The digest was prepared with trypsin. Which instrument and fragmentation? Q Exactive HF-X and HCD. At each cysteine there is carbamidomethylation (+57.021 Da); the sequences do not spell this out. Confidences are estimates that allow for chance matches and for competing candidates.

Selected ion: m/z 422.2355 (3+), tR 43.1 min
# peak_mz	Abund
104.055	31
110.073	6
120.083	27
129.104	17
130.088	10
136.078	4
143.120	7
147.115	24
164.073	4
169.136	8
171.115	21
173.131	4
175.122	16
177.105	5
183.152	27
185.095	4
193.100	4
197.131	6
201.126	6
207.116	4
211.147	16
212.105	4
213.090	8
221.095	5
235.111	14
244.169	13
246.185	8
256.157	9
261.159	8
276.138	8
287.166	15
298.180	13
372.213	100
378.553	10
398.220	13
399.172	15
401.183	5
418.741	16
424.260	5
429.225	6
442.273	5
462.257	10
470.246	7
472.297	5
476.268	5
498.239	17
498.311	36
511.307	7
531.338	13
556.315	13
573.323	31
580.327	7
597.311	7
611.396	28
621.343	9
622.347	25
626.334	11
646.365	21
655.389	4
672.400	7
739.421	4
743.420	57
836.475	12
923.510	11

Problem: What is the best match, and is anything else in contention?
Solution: MPLSPLDIHNK
Estimated confidence: almost certain, 99%

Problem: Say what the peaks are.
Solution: 104.055 [imm(M)]; 110.073 [imm(H)]; 129.104 [y1-H2O]; 130.088 [y1-NH3]; 147.115 [y1]; 256.157 [y4++]; 261.159 [y2]; 298.180 [internal-PLS]; 378.553 [y10+++]; 398.220 [y3]; 418.741 [y7++]; 429.225 [b4]; 462.257 [y8++]; 511.307 [y4]; 626.334 [y5]; 739.421 [y6]; 836.475 [y7]; 923.510 [y8]
Likely co-fragmented peptide: RLIDIVNPTPK [z=3] - 244.169 [y2]; 442.273 [y4]; 498.311 [b4]; 556.315 [y5]; 611.396 [b5]; 655.389 [y6]